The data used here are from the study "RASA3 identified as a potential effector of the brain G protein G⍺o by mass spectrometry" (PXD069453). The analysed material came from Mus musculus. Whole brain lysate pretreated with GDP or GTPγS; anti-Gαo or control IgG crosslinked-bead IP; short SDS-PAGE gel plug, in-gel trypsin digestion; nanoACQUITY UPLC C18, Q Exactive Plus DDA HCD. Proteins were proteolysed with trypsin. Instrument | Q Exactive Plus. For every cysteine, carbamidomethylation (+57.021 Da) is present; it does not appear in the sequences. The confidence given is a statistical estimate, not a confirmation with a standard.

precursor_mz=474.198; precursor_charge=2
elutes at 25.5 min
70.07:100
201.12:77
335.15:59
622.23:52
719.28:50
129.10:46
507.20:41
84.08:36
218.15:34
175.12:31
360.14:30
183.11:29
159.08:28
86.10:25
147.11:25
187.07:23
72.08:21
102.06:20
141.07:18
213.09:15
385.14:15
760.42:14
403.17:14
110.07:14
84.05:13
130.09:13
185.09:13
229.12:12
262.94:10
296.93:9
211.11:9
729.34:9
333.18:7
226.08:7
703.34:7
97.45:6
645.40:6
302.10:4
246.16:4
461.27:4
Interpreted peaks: immonium P at 70.07 | a2 at 201.12 | y2 at 335.15 | y5 at 622.23 | y6 at 719.28 | y4 at 507.20 | y1 at 175.12 | y6²⁺ at 360.14 | immonium V at 72.08 | a1 at 102.06 | int. PD at 213.09 | int. PDGD at 385.14 | immonium E-H2O at 84.05 | int. PD-CO at 185.09 | b2 at 229.12 | b2-H2O at 211.11
Candidates: {"EVPDGDCR": "99%"}
Mods: only the fixed ones
Molecular formula: C36H58N12O16S
Monoisotopic mass: 946.3814 Da
Explained intensity: 59%
Order not shown by the fragments: E1-V2, G5-D6